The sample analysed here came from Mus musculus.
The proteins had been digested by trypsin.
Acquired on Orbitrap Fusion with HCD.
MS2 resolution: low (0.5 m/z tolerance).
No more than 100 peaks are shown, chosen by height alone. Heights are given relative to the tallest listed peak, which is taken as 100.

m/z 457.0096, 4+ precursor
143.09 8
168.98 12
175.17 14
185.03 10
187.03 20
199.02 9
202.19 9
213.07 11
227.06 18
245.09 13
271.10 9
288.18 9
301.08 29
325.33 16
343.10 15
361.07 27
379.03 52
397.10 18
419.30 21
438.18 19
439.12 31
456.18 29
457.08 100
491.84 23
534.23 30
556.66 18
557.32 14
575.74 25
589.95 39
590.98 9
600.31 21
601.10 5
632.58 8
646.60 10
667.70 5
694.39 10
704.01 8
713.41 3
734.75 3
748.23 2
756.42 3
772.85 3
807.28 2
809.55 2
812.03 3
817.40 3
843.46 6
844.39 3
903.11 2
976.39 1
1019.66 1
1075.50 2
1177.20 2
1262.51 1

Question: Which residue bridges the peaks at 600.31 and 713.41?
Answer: The interval measures 113.10 and matches leucine or isoleucine (L/I), residue mass 113.08.

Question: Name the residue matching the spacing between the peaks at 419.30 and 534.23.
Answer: They sit 114.93 apart, and that matches aspartate (D) (residue mass 115.03).

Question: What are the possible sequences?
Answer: AARADDLLRPVLDMLR
Certainty: 99%
Also possible: n/a

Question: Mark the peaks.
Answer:
175.17,y1
288.18,y2
419.30,y3
534.23,y4
843.46,y7
556.66,y9^2+
143.09,b2
600.31,b6
301.08,b6^2+
713.41,b7
491.84,b9^2+
589.95,b11^2+
646.60,b12^2+
704.01,b13^2+
809.55,b8-NH3
271.10,a3 or y2-NH3
844.39,y7 isotope